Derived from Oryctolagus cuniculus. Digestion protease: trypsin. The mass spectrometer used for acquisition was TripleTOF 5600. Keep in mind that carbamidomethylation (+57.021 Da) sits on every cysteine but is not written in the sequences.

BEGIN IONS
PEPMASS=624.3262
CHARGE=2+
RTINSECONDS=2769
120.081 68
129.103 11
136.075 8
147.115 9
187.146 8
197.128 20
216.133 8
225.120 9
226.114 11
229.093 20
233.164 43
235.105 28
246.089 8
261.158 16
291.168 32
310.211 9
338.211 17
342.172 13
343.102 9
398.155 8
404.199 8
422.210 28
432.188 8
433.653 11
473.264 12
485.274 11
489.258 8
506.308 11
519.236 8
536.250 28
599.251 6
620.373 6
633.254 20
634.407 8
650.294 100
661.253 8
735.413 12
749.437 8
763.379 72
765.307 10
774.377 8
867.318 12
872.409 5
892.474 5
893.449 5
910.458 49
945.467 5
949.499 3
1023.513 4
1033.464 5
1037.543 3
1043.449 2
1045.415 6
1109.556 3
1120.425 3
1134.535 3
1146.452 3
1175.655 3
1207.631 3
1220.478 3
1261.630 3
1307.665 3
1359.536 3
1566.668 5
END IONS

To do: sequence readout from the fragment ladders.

The precursor sits at m/z 624.3262 with charge 2+, so the neutral mass is 1246.638 Da.

y ladder, read from the C-terminal end, beginning with water plus a proton (19.018):
y1 147.115: +128.097 = K
y3 291.168: +144.053 = perhaps G + S (order unknown)
y4 422.210: +131.042 = M
y5 536.250: +114.040 = N
y6 650.294: +114.044 = N
y7 763.379: +113.085 = L/I
y8 910.458: +147.079 = F
Gap from the last y ion to MH+: 337.19 = a gap (residues unknown)

b series (read from the N-terminus; start 1.007, a proton):
b(n) 225.120: +224.113 = a gap (residues unknown)
b(n) 338.211: +113.091 = L/I
b(n) 485.274: +147.063 = F

From these steps alone: <gap 224.113>LFLNNM<gap 144.053>K. Each L may be isoleucine.

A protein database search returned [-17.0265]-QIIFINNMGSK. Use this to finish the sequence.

224.113 = [-17.0265]-QI (calculated 224.116)
144.053 = GS (calculated 144.053)
Its calculated mass is 1246.638 Da, and the precursor gives 1246.638.

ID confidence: 99%
Fragment assignments: {"650.294": "y6", "763.379": "y7", "120.081": "imm F", "910.458": "y8", "233.164": "internal-IF-CO", "291.168": "y3", "422.210": "y4", "536.250": "y5", "197.128": "a2", "229.093": "internal-NN", "633.254": "y6-NH3", "338.211": "b3", "261.158": "internal-IF", "485.274": "b4", "129.103": "y1-H2O", "147.115": "y1", "225.120": "b2", "310.211": "a3", "246.089": "internal-NM", "404.199": "y4-H2O", "216.133": "y2-H2O", "1023.513": "y9"}